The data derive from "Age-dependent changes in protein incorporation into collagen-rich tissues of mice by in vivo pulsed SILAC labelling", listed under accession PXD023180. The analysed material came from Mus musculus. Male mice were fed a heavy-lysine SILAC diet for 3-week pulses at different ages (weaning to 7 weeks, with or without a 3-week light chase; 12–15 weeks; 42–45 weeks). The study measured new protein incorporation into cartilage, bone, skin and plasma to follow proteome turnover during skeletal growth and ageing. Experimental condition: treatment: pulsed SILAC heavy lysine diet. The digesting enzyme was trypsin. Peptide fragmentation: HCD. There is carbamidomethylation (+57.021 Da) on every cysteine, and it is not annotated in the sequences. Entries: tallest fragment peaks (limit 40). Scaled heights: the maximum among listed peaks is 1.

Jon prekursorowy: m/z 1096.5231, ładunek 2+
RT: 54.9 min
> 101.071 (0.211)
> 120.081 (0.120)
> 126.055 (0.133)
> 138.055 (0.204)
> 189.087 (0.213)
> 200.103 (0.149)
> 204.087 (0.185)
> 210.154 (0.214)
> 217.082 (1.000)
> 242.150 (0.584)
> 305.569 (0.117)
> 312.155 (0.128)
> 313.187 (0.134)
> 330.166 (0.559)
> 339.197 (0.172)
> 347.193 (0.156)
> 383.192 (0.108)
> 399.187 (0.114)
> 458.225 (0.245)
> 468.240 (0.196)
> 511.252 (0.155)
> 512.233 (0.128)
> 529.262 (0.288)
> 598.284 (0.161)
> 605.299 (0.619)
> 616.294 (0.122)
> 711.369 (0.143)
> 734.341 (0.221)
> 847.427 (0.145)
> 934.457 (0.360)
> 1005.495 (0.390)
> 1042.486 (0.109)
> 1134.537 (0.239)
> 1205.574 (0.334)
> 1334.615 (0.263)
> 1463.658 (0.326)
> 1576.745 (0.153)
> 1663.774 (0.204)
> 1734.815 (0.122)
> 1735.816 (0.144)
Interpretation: SELQASLEEAEASLEHEEGK[Label:13C(6)]
Confidence in the match: firm, 99%
Calculated monoisotopic mass: 2191.0224 Da; Backbone bonds with an ion: 17 of 19; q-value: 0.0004; From protein: Myosin-4 (Myh4, Q5SX39); Residues: 1542-1561; Taxon: Mus musculus
Ion assignments:
| m/z | ion |
|---|---|
| 101.071 | imm Q |
| 189.087 | a2+ |
| 200.103 | int QA |
| 210.154 | y2+ |
| 217.082 | b2+ |
| 242.150 | int LQ |
| 312.155 | b3-H2O+ |
| 313.187 | int LQA |
| 330.166 | b3+ |
| 339.197 | y3+ |
| 458.225 | b4+ |
| 468.240 | y4+ |
| 511.252 | b5-H2O+ |
| 512.233 | b5-NH3+ |
| 529.262 | b5+ |
| 598.284 | b6-H2O+ |
| 605.299 | y5+ |
| 616.294 | b6+ |
| 711.369 | b7-H2O+ |
| 734.341 | y6+ |
| 847.427 | y7+ |
| 934.457 | y8+ |
| 1005.495 | y9+ |
| 1134.537 | y10+ |
| 1205.574 | y11+ |
| 1334.615 | y12+ |
| 1463.658 | y13+ |
| 1576.745 | y14+ |
| 1663.774 | y15+ |
| 1734.815 | y16+ |
| 1735.816 | y16+ iso1 |